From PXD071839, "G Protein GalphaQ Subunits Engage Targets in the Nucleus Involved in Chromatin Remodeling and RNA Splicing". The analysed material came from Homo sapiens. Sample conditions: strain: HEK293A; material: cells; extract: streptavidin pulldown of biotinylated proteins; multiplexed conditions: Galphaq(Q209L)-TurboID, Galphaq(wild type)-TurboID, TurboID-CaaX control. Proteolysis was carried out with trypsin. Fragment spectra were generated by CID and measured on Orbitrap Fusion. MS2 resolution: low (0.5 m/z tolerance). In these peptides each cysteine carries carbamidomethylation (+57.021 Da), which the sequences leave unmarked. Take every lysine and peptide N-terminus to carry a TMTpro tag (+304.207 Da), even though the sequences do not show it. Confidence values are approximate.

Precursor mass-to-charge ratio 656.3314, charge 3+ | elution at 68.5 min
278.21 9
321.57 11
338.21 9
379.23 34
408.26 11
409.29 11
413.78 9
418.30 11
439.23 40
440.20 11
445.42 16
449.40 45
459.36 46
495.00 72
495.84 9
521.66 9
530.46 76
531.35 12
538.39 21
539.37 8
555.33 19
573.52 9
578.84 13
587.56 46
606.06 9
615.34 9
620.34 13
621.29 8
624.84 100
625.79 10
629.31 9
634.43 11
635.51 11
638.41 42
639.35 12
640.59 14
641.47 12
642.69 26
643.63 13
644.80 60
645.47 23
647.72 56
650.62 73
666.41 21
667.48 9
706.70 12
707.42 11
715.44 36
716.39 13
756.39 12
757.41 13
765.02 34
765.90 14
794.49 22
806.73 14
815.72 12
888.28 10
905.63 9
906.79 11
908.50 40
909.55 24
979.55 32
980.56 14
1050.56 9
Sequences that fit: {"IHSDCAANQQVTYR": 0.99}
Mods: only the fixed ones
Formula: C76[13C]7H132N24[15N]2O27S
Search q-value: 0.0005
Source protein: Desmoglein-1 (DSG1, Q02413)
Residues: 73-86
Organism: Homo sapiens
Observed mass: 1965.972 Da
Ions assigned: 530.46 is b7^2, 650.62 is prec-H2O^3, 495.00 is b6^2, 459.36 is b5^2, 587.56 is b8^2, 908.50 is y7, 439.23 is y3, 715.44 is b10^2, 379.23 is b4^2, 765.02 is b11^2, 979.55 is y8, 909.55 is y7 isotope, 794.49 is y6, 666.41 is y5, 538.39 is y4, 555.33 is b2, 980.56 is y8 isotope, 757.41 is b4, 815.72 is b12^2, 440.20 is y3 isotope, 418.30 is b1, 606.06 is y10^2, 1050.56 is y9, 667.48 is y5 isotope, 278.21 is b2^2, 338.21 is y2, 539.37 is y4 isotope